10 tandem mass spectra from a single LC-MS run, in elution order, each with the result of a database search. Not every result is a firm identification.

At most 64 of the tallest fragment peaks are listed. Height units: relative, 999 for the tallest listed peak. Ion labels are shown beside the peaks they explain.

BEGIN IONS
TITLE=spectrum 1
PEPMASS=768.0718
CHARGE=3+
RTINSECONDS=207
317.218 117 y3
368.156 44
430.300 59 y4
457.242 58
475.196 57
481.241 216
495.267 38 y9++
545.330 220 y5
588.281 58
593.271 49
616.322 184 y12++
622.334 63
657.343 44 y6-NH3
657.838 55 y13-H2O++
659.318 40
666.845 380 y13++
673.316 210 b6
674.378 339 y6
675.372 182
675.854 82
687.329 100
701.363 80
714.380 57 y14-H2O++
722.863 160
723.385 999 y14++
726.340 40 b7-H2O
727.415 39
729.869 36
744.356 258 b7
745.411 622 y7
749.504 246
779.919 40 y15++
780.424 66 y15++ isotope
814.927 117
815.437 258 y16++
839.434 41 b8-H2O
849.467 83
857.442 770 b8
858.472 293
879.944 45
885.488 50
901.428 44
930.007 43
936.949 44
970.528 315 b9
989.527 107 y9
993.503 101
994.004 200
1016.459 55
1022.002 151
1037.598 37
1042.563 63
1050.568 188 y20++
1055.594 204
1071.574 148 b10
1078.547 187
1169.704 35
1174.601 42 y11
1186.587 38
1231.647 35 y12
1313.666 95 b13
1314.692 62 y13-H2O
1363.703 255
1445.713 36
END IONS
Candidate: AMLEDIAILTGGQMIAEDLGLK, very strong
Precursor mass error: -1.1 ppm
Cleavages seen: 13 of 21
Measured neutral mass: 2301.194 Da

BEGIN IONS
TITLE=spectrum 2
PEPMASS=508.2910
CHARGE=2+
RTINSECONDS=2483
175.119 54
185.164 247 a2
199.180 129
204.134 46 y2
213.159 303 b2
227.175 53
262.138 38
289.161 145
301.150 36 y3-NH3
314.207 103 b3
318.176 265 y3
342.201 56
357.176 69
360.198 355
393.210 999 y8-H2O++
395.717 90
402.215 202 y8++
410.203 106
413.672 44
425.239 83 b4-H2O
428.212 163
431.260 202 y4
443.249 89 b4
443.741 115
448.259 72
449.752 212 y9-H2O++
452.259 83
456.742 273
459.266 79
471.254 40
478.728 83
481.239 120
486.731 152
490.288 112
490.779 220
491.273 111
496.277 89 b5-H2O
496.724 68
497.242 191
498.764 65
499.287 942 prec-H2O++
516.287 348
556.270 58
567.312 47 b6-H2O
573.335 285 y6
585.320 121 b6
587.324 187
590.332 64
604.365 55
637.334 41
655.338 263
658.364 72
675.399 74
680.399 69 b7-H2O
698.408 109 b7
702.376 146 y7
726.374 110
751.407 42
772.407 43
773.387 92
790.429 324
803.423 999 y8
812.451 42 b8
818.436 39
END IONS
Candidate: VLTEAAINGK, very strong
Precursor mass error: -3.5 ppm
Cleavages seen: 6 of 9
Measured neutral mass: 1014.567 Da

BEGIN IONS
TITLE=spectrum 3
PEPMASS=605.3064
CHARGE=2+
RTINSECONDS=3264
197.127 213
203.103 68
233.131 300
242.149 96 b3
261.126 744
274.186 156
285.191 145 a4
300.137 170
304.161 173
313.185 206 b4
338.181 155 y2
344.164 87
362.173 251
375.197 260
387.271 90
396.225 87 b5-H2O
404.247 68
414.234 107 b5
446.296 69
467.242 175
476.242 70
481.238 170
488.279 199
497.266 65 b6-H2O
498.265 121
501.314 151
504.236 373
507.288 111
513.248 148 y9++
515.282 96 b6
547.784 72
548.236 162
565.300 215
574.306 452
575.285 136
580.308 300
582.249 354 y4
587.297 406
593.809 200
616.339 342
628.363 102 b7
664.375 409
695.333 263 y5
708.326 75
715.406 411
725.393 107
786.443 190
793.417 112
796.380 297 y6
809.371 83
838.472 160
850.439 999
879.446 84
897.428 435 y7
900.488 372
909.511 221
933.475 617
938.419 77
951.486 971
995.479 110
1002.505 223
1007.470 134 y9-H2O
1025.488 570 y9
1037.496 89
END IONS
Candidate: AIGATTLDEYR, very strong
Precursor mass error: -4.5 ppm
Cleavages seen: 7 of 10
Measured neutral mass: 1208.598 Da

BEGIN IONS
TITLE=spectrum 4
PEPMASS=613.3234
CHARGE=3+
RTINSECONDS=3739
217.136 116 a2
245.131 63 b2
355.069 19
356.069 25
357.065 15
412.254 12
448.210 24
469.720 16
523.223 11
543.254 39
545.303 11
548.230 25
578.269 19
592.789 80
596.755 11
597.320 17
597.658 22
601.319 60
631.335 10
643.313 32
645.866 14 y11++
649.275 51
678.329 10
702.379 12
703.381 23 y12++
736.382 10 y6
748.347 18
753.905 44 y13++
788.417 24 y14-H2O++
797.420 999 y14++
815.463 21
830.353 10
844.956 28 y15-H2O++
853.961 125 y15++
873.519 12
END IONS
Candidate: MISTDALIEKPVYTEK, strong
Precursor mass error: -3.2 ppm
Cleavages seen: 6 of 15
Measured neutral mass: 1836.948 Da

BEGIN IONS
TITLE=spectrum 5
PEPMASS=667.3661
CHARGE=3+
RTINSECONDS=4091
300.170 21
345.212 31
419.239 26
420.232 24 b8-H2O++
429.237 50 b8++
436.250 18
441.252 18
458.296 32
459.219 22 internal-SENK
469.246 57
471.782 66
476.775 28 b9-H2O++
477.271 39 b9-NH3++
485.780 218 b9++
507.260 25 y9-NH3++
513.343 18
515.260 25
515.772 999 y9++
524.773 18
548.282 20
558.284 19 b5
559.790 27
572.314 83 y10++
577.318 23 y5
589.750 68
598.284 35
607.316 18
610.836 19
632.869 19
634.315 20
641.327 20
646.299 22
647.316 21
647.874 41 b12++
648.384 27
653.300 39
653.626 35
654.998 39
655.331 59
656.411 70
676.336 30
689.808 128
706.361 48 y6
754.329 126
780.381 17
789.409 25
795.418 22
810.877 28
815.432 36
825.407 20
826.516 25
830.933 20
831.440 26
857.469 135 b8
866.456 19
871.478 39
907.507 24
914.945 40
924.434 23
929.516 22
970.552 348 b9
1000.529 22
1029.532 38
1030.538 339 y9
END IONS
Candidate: VSENKVSIIPNLESETLK, strong
Precursor mass error: -3.6 ppm
Cleavages seen: 5 of 17
Measured neutral mass: 1999.076 Da

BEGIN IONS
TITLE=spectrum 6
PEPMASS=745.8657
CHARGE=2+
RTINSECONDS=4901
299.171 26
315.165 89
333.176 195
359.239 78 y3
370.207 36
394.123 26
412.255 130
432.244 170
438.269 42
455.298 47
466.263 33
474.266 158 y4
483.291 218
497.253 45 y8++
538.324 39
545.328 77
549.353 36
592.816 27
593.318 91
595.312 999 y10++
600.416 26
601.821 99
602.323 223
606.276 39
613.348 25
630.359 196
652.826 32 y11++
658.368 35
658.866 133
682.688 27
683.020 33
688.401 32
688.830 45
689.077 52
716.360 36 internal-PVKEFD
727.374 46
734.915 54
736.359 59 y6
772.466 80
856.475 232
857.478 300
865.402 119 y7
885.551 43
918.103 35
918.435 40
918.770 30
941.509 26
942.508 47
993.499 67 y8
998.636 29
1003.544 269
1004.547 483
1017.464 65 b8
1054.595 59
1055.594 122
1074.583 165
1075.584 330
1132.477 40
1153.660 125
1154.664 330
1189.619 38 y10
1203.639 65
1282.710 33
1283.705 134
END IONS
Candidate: WDPVKEFDDLAR, very strong
Precursor mass error: -2.2 ppm
Cleavages seen: 7 of 11
Measured neutral mass: 1489.717 Da

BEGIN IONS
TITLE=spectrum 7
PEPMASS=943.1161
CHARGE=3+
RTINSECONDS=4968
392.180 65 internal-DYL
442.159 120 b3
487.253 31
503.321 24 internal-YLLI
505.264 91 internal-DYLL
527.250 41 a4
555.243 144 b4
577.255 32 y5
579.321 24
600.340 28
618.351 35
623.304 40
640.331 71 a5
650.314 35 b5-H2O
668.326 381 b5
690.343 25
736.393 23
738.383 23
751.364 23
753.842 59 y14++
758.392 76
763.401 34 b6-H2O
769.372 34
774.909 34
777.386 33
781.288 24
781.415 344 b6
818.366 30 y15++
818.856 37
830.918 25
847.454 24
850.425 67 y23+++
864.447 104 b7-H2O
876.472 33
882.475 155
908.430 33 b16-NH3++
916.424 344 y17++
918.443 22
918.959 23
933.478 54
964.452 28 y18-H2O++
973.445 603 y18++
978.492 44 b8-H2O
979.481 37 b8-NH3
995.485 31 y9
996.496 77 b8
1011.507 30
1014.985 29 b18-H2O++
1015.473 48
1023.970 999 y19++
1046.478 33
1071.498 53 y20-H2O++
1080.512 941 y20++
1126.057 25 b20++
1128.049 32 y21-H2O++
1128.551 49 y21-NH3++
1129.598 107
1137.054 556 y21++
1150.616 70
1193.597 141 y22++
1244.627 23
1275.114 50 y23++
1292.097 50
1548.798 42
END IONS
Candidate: YDYLLITNPVEGDHTTITGFSEDAR, strong
Precursor mass error: -3.0 ppm
Cleavages seen: 11 of 24
Measured neutral mass: 2826.326 Da

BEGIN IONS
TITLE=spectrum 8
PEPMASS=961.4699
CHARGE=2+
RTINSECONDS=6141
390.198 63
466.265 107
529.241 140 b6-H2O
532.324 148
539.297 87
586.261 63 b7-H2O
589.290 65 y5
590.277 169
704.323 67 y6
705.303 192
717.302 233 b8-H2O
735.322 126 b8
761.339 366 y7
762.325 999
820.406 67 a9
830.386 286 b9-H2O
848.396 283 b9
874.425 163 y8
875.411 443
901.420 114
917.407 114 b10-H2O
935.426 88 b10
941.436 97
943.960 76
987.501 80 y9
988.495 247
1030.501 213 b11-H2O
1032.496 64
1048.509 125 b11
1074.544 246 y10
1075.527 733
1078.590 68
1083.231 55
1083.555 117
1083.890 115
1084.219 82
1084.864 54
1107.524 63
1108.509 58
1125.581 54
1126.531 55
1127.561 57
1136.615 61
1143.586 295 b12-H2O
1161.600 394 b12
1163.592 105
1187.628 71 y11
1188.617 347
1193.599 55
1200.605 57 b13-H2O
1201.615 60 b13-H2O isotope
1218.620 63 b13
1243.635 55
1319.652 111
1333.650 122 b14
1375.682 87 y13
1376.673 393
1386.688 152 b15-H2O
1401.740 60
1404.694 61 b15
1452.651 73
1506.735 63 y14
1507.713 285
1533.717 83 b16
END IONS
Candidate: TGSGIMGMISLLGDAENQK, very strong
Precursor mass error: -1.7 ppm
Cleavages seen: 11 of 18
Measured neutral mass: 1920.925 Da

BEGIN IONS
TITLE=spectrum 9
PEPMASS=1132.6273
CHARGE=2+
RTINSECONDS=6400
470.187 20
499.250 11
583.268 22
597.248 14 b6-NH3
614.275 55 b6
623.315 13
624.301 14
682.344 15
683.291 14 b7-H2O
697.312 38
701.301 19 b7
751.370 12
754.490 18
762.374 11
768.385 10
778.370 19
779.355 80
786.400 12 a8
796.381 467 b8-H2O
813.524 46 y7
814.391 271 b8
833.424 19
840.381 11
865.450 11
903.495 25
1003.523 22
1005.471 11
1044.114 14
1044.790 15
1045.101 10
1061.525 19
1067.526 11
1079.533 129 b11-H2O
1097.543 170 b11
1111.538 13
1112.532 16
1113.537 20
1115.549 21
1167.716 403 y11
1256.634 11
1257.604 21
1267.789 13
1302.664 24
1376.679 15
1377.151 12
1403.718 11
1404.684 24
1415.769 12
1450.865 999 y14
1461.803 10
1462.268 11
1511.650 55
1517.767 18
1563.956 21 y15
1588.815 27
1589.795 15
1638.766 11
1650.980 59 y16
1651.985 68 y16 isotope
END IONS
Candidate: DGDINVSIPSVPGSIPLVILMK, weak
Measured neutral mass: 2263.240 Da

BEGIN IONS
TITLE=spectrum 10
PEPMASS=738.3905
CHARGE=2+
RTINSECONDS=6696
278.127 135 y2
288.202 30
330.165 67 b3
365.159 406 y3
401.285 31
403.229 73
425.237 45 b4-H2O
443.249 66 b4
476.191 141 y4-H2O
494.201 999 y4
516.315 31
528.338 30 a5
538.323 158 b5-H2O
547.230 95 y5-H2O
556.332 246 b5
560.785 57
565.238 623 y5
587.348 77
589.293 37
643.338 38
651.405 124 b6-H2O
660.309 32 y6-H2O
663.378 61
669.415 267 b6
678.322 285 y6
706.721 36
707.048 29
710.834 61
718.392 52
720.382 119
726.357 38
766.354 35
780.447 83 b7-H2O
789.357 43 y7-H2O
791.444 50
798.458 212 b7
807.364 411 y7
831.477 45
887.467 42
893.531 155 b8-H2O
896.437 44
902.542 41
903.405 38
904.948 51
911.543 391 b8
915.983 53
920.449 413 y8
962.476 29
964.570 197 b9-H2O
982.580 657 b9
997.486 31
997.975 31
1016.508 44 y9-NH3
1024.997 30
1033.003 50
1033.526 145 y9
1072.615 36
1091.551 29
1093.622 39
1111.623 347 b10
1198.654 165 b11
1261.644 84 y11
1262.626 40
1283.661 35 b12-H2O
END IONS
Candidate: TLDLLLELAESCR, very strong
Precursor mass error: -2.5 ppm
Cleavages seen: 10 of 12
Measured neutral mass: 1474.766 Da

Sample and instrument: Proteolysis: trypsin. The instrument was LTQ Orbitrap Velos, and the fragmentation method was CID.